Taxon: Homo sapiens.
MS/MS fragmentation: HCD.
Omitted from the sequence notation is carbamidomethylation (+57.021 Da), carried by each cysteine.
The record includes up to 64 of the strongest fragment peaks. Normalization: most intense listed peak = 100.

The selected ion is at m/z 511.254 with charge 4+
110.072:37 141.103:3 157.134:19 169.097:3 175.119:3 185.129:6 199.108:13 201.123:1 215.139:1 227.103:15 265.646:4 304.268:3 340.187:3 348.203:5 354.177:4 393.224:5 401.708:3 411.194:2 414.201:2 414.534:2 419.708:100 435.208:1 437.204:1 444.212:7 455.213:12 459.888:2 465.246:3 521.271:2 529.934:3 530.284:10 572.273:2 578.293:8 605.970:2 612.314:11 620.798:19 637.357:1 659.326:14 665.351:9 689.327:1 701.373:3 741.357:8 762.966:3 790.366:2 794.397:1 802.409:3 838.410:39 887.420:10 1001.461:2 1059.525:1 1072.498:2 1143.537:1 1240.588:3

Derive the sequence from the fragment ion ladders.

The neutral mass calculated from the precursor m/z 511.254 and charge 4+ is 2040.987 Da.

The y series is read from the C-terminus and starts from water plus a proton (19.018):
y1 175.119: +156.101 = R
y3 393.224: +218.105 = a gap (could be A + F, in either order)
y4 530.284: +137.060 = H
y5 659.326: +129.042 = E
y6 790.366: +131.040 = M
y7 887.420: +97.054 = P
y8 1001.461: +114.041 = N
y9 1072.498: +71.037 = A
y10 1143.537: +71.039 = A
y11 1240.588: +97.051 = P
Mass difference, last y ion to MH+: 801.41 = a gap, not read here

b ladder (N-terminus first), start = proton (1.007):
b2 227.103: +226.096 = a gap (could be E + P, in either order)
b3 340.187: +113.084 = L/I
b4 455.213: +115.026 = D
b6 665.351: +210.138 = a gap (could be L/I + P, in either order)
b7 802.409: +137.058 = H

These steps get as far as [226.096 Da]LD[210.138 Da]HPAANPMEH[218.105 Da]R, leaving the gaps open. Leu and Ile weigh the same, so both are written L.

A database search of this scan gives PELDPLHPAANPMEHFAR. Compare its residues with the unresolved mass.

PE weighs 226.095, for the gap of 226.096.
PL weighs 210.137, for the gap of 210.138.
FA weighs 218.106, for the gap of 218.105.
Its calculated mass is 2040.984 Da, and the precursor gives 2040.987.

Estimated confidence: almost certain, 99%
Fragment assignments:
  110.07 imm(H)
  141.10 internal PA-CO
  169.10 internal PA
  175.12 y1
  199.11 a2
  227.10 b2
  265.65 y4^2
  340.19 b3
  348.20 internal PLH
  354.18 internal PAAN
  393.22 y3
  401.71 b7^2
  414.20 y11^3
  414.53 y11^3 13C
  435.21 y7-H2O^2
  437.20 b4-H2O
  444.21 y7^2
  455.21 b4
  459.89 y12^3
  521.27 b10^2
  529.93 y14^3
  530.28 y4
  572.27 y10^2
  578.29 b11^2
  605.97 y16^3
  620.80 y11^2
  637.36 a6
  659.33 y5
  665.35 b6
  689.33 y12^2
  790.37 y6
  794.40 y14^2
  802.41 b7
  887.42 y7
  1001.46 y8
  1072.50 y9
  1143.54 y10
  1240.59 y11